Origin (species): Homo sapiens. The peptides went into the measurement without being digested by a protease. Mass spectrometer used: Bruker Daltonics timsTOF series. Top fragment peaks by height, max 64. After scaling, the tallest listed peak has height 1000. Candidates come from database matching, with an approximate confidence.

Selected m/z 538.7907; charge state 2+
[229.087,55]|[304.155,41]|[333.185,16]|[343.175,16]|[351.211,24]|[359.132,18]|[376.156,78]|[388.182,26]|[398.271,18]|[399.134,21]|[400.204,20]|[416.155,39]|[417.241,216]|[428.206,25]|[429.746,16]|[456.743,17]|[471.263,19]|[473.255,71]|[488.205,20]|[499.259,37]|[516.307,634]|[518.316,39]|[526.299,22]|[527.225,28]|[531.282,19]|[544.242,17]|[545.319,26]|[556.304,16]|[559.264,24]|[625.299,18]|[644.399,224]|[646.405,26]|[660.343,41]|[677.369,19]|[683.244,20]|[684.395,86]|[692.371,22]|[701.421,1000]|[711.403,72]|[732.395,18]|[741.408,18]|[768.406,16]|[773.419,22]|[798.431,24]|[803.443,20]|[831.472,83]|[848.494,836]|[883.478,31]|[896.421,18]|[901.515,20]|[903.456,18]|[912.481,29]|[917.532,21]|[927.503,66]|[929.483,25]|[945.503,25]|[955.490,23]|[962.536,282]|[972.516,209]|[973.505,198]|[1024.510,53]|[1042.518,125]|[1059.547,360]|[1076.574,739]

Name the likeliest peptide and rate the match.
NNFGKVLER - secure

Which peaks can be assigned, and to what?
m/z 229.09: b2
m/z 304.16: y2
m/z 333.19: int. FGK
m/z 351.21: y6 2+
m/z 359.13: b3-NH3
m/z 376.16: b3
m/z 398.27: int. GKVL
m/z 400.20: y3-NH3
m/z 416.16: b4-NH3
m/z 417.24: y3
m/z 473.26: y8-NH3 2+
m/z 516.31: y4
m/z 544.24: b5-NH3
m/z 644.40: y5
m/z 660.34: b6
m/z 684.40: y6-NH3
m/z 701.42: y6
m/z 773.42: b7
m/z 831.47: y7-NH3
m/z 848.49: y7
m/z 945.50: y8-NH3
m/z 962.54: y8
m/z 1076.57: precursor

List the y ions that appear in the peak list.
y2, y3, y4, y5, y6, y7 and y8.

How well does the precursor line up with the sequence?
With a calculated m/z of 538.7960, the error comes to -9.8 ppm.

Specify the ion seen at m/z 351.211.
m/z 351.211, ion y6 2+, the last 6 residues (GKVLER), charge 2+.